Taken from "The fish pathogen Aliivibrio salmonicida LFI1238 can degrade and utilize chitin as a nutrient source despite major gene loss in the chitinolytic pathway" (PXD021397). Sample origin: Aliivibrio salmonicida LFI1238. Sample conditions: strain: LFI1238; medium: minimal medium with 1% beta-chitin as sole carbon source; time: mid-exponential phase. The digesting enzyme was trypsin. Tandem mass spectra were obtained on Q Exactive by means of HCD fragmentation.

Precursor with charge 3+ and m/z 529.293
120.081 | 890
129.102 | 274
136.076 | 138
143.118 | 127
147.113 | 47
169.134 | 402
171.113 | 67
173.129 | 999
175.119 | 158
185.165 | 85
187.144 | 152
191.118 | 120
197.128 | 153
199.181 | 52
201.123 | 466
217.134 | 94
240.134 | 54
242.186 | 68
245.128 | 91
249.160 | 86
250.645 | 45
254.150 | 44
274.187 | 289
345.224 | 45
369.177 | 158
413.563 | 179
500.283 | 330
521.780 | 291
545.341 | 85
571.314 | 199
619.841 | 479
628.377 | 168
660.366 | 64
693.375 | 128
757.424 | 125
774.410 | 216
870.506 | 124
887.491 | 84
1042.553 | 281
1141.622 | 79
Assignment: SLFPVGDLEKPEVR, probability 0.99
Modified residues: none | Elemental formula: C72H116N18O22 | Calculated mass: 1584.8512 Da | Explained intensity: 78% | Bond coverage: 10 of 13 | Order not fixed by the main ion series: S1-L2, G6-D7, P11-E12
Fragment matches:
120.081: immonium F
169.134: PV-CO internal
173.129: a2
175.119: y1
197.128: PV internal
201.123: b2
217.134: FP-CO internal
245.128: FP internal
250.645: y4++
254.150: PVG internal
274.187: y2
369.177: PVGD internal
413.563: y11+++
500.283: y4
521.780: y9++
571.314: y10++
619.841: y11++
628.377: y5
693.375: y12++
757.424: y6
870.506: y7
1042.553: y9
1141.622: y10
Likely interfering peptide: GLINDSLGLR (2+), giving b2 171.113, y3 345.224, y5 545.341, y6 660.366, y7 774.410, y8 887.491